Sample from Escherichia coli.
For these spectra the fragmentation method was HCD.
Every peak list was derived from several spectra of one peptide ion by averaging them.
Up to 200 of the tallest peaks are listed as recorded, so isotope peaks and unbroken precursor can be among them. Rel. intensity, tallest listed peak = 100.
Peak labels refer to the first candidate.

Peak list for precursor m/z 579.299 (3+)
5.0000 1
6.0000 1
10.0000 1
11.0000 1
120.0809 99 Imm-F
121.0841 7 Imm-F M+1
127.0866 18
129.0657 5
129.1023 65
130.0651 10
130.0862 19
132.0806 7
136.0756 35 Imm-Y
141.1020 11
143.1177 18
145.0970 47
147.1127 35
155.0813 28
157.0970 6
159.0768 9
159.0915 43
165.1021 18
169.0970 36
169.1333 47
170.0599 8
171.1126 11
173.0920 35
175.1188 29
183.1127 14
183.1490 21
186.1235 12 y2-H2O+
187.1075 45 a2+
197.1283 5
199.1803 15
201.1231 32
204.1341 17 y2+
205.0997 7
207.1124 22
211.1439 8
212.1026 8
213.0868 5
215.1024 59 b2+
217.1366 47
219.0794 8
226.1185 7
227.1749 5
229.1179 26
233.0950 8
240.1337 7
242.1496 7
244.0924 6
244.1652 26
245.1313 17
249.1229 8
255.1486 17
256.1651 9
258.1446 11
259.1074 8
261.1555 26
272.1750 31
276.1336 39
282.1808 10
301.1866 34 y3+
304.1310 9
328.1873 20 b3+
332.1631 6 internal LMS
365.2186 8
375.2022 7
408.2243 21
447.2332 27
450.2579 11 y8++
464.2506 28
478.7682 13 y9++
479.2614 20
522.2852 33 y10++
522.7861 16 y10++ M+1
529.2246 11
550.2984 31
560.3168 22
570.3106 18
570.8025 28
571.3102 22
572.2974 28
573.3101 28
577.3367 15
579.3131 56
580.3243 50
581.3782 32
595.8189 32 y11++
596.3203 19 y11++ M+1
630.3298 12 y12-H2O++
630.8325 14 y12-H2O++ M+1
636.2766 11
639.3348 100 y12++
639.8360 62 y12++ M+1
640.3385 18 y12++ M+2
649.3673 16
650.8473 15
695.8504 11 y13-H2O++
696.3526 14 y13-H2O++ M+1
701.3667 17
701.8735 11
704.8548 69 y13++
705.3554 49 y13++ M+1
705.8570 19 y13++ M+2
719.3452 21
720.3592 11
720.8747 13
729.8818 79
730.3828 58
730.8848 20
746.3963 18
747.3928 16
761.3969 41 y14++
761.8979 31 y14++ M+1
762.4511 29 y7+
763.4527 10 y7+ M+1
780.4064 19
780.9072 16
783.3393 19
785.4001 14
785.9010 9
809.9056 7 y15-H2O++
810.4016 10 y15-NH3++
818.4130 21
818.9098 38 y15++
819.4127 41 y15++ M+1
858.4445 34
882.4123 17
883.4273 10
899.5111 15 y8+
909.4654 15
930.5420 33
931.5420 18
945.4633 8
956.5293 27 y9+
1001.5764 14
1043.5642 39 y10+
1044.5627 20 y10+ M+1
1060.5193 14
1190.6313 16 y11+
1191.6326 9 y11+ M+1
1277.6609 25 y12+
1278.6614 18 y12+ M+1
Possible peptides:
  VDLMSFSGHKIYGPKG (confident, 98%)
Modifications: none
Elemental formula: C79H122N20O22S
Calculated monoisotopic mass: 1734.8763 Da
Intensity explained: 38%
Protein: Cysteine desulfurase IscS (iscS, P0A6B7)